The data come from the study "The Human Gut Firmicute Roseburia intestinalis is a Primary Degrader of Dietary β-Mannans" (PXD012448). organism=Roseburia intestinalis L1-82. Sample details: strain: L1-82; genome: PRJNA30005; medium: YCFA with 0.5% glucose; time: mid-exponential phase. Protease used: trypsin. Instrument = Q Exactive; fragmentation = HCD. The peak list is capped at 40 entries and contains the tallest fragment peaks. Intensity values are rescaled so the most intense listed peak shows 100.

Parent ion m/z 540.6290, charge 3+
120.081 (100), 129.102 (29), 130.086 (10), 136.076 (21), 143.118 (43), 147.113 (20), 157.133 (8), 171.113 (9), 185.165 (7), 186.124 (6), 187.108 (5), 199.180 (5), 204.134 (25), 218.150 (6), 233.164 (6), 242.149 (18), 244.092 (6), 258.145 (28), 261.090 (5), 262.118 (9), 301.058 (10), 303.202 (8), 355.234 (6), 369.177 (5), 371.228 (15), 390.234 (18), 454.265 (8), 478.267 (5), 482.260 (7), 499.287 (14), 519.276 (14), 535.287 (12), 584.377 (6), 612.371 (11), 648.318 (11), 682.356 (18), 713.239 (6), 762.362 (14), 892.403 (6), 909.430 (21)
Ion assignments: imm F at 120.081 | y1-H2O at 129.102 | y1-NH3 at 130.086 | internal GI-CO at 143.118 | y1 at 147.113 | internal GI at 171.113 | y2-H2O at 186.124 | y2-NH3 at 187.108 | y2 at 204.134 | internal LQ at 242.149 | internal NE at 244.092 | b3 at 258.145 | internal FN at 262.118 | y3 at 303.202 | internal ILQ at 355.234 | b4 at 371.228 | y4 at 390.234 | b5-NH3 at 482.260 | b5 at 499.287 | y5 at 519.276 | a6 at 584.377 | b6 at 612.371 | y6 at 648.318 | y7 at 762.362 | y8-NH3 at 892.403 | y8 at 909.430
Proposed peptide: SGILQLVFNEESVGK 50% / SGILQIVFNEESVGK 50%
The I/L forms fit the peaks equally well.